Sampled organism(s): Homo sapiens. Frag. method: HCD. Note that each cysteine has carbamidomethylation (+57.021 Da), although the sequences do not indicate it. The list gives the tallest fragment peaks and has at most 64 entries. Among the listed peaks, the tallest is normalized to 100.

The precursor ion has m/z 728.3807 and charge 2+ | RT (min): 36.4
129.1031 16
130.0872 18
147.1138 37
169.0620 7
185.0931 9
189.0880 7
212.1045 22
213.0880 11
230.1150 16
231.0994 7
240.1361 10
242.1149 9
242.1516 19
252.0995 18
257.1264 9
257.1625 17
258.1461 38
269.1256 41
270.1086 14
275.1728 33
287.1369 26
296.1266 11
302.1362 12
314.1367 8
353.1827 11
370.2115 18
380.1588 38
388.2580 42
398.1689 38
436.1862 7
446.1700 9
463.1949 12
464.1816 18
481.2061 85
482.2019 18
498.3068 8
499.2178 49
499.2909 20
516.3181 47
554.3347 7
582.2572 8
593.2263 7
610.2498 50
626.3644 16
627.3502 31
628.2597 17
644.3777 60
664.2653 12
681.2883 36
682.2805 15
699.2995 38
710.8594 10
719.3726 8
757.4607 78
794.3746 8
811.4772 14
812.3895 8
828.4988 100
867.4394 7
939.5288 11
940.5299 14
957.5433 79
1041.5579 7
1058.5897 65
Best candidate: [Gln->pyro-Glu]-QGTQTEALQQLQK (0.99)
Elemental formula: C61H102N18O23
Backbone bonds with an ion: 11 of 12
Protein: 55 kDa erythrocyte membrane protein (MPP1, Q00013)
Precursor neutral mass: 1454.747 Da
Labelled peaks: 828.4988 -> y7 | 481.2061 -> b5-H2O | 957.5433 -> y8 | 757.4607 -> y6 | 1058.5897 -> y9 | 644.3777 -> y5 | 610.2498 -> b6-H2O | 499.2178 -> b5 | 516.3181 -> y4 | 388.2580 -> y3 | 269.1256 -> int(GTQ-H2O) | 380.1588 -> b4-H2O | 398.1689 -> b4 | 258.1461 -> y2-NH3 | 699.2995 -> b7 | 147.1138 -> y1 | 681.2883 -> b7-H2O | 275.1728 -> y2 | 627.3502 -> y5-NH3 | 287.1369 -> int(GTQ) | 212.1045 -> int(TQ-H2O) | 499.2909 -> y4-NH3 | 242.1516 -> int(LQ) | 130.0872 -> y1-NH3 | 370.2115 -> int(LQQ) | 252.0995 -> b3-H2O | 628.2597 -> b6 | 257.1625 -> y2-H2O | 129.1031 -> y1-H2O | 230.1150 -> int(TQ) | 270.1086 -> b3 | 811.4772 -> y7-NH3 | 302.1362 -> int(TEA) | 213.0880 -> int(TE-H2O) | 939.5288 -> y8-H2O | 242.1149 -> a3 | 257.1264 -> int(QQ) | 794.3746 -> b8-H2O | 719.3726 -> prec-H2O++ | 812.3895 -> b8 | 498.3068 -> y4-H2O | 1041.5579 -> y9-NH3 | 169.0620 -> b2 | 231.0994 -> int(TE)